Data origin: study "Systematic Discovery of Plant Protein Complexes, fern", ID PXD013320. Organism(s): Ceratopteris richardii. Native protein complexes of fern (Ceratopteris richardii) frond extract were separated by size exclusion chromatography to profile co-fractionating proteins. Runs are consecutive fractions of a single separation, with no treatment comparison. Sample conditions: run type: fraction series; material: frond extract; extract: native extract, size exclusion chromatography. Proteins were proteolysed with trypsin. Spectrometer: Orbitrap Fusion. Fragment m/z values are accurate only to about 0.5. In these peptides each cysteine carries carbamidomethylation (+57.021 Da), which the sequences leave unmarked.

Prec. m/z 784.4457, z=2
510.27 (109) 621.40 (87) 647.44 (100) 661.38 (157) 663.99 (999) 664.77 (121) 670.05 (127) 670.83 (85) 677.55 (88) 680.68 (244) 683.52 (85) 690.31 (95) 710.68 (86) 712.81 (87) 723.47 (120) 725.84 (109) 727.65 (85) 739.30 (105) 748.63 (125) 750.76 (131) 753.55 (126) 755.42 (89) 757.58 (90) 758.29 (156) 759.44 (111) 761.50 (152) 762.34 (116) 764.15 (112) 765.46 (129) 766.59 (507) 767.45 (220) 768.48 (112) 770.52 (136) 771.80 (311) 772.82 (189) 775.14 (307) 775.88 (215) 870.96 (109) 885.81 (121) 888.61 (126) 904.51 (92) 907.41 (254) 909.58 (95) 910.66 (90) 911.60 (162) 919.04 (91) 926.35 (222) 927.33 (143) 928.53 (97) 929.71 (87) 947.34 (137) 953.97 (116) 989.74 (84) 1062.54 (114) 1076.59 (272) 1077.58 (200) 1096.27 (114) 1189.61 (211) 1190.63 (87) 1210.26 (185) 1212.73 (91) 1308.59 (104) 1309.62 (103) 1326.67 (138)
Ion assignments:
690.31	y6+
1076.59	y9+ +EEQ
1189.61	y10+ +L
1326.67	y11+ +H
663.99	y11++
621.40	b5+
1062.54	b9+
1308.59	b11+ +FV
775.14	prec-H2O++
1077.58	y9+ isotope
1190.63	y10+ isotope
Potential peptides:
  LQHLEEQALFVLK (confidence 0.99)
Elemental formula: C73H118N18O20 | Calculated mass: 1566.8770 Da | Share of listed intensity explained: 26% | Cleavages seen: 7 of 12 | Protein match: Phosphoadenosine phosphosulphate reductase domain-containing protein (KP509_13G069400, A0A8T2TIT6) | Taxon: Ceratopteris richardii | Neutral mass: 1566.877 Da